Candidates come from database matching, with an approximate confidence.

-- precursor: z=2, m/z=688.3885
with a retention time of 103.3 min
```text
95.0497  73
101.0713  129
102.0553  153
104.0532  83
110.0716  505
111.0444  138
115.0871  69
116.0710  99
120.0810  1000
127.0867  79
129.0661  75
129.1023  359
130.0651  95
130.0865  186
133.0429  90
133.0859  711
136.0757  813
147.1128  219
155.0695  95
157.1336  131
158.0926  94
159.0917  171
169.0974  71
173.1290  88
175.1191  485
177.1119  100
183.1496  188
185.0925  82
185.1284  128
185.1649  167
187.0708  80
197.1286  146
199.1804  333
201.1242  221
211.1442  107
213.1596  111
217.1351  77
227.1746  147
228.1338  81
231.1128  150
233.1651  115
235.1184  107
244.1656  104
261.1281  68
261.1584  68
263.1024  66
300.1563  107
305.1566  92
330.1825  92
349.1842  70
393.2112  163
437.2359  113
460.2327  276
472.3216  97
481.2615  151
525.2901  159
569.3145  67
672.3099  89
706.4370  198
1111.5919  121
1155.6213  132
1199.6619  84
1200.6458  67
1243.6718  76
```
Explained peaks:
- y1, 175.1191
- b7, 672.3099
- y1-NH3, 158.0926
- y2-NH3, 305.1566
- imm E, 102.0553
- imm F, 120.0810
Match: ASVETSPLLRFR, 60%
Measured neutral mass: 1374.762 Da

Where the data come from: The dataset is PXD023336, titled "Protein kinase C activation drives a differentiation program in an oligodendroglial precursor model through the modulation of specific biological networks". Species: Homo sapiens. Recorded for this sample: strain: MO3.13 oligodendroglial cell line; material: cells; treatment: untreated control; medium: DMEM high glucose with 10% FBS. Proteolytic enzyme: trypsin. MS/MS on Q Exactive, fragmentation by HCD.